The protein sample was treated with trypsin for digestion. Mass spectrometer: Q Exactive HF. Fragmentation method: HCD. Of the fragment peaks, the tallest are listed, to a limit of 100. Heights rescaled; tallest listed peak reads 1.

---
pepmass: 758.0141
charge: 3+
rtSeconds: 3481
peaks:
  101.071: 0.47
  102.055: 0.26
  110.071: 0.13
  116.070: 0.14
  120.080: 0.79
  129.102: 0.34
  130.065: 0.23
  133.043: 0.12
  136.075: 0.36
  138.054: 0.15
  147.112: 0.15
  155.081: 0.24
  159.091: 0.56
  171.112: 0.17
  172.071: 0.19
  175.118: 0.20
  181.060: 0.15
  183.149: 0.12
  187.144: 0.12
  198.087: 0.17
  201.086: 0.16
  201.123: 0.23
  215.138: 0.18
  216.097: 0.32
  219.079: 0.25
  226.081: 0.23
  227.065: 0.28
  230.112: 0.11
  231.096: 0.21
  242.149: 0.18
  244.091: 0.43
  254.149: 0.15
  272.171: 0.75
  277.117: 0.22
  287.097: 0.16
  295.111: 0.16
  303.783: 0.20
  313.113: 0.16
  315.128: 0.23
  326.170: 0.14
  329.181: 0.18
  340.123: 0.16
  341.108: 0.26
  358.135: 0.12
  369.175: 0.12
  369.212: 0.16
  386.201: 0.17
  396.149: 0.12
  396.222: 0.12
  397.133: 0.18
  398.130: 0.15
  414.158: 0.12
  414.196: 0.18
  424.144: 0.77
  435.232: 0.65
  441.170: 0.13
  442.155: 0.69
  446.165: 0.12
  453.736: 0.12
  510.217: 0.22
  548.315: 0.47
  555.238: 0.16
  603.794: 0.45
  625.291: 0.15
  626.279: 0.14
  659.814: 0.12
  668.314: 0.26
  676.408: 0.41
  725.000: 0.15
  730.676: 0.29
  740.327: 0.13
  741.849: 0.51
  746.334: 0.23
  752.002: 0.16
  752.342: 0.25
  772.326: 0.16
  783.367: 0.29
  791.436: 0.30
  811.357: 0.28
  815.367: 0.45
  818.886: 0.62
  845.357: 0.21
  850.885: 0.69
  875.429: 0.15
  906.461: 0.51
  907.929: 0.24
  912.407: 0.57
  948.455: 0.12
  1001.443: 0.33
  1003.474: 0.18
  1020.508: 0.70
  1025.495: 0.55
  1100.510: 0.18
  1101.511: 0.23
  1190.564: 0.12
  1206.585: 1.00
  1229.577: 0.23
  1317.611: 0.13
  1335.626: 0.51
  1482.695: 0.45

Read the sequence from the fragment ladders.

With a charge of 3+, the precursor at m/z 758.0141 amounts to 2271.020 Da as a neutral molecule.

The y-ion series, read from the C-terminus, with a start of 19.018 (water plus a proton):
y1 175.118: +156.100 = R
y2 272.171: +97.053 = P
y3 435.232: +163.061 = Y
y4 548.315: +113.083 = L/I
y5 676.408: +128.093 = K
y6 791.436: +115.028 = D
y7 906.461: +115.025 = D
y8 1020.508: +114.047 = N
y9 1206.585: +186.077 = W
y10 1335.626: +129.041 = E
y11 1482.695: +147.069 = F
End of the y ladder to MH+: 789.33 = a gap, not read here

b ladder, starting at 1.007 for a proton, read from the N-terminus:
b2 244.091: +243.084 = perhaps D + Q, or E + N, or G + W (order unknown)
b3 358.135: +114.044 = N

Across the two ladders, b 358.135 to the complement of y 1482.695: 432.21 = a gap, not read here

So far the sequence reads {243.084}N{432.21}FEWNDDKLYPR, with masses in place of the unread parts. Mass does not tell L from I, so L stands for either.

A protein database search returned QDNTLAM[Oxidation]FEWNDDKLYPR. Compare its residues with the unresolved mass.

243.084 = QD (calculated 243.086)
432.21 = TLAM[Oxidation] (calculated 432.204)
Calculated mass 2271.027 Da; observed 2271.020 Da.

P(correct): 99%
Fragment ions:
| m/z | ion |
|---|---|
| 101.071 | a1 |
| 102.055 | imm E |
| 120.080 | imm F |
| 136.075 | imm Y |
| 159.091 | imm W |
| 175.118 | y1 |
| 187.144 | internal TL-CO |
| 215.138 | internal TL |
| 216.097 | a2 |
| 219.079 | internal AM[Oxidation] |
| 226.081 | b2-H2O |
| 227.065 | b2-NH3 |
| 244.091 | b2 |
| 272.171 | y2 |
| 277.117 | internal FE |
| 295.111 | internal M[Oxidation]F |
| 329.181 | internal NTL |
| 340.123 | b3-H2O |
| 341.108 | b3-NH3 |
| 358.135 | b3 |
| 396.222 | y6++ |
| 435.232 | y3 |
| 441.170 | b4-H2O |
| 442.155 | b4-NH3 |
| 453.736 | y7++ |
| 548.315 | y4 |
| 555.238 | b5-NH3 |
| 603.794 | y9++ |
| 625.291 | b6-H2O |
| 626.279 | b6-NH3 |
| 668.314 | y10++ |
| 676.408 | y5 |
| 741.849 | y11++ |
| 752.002 | parent-H2O+++ |
| 752.342 | parent-NH3+++ |
| 772.326 | b7-H2O |
| 783.367 | y12-CH4SO++ |
| 791.436 | y6 |
| 815.367 | y12++ |
| 818.886 | y13-CH4SO++ |
| 850.885 | y13++ |
| 906.461 | y7 |
| 1003.474 | y8-NH3 |
| 1020.508 | y8 |
| 1206.585 | y9 |
| 1317.611 | y10-H2O |
| 1335.626 | y10 |
| 1482.695 | y11 |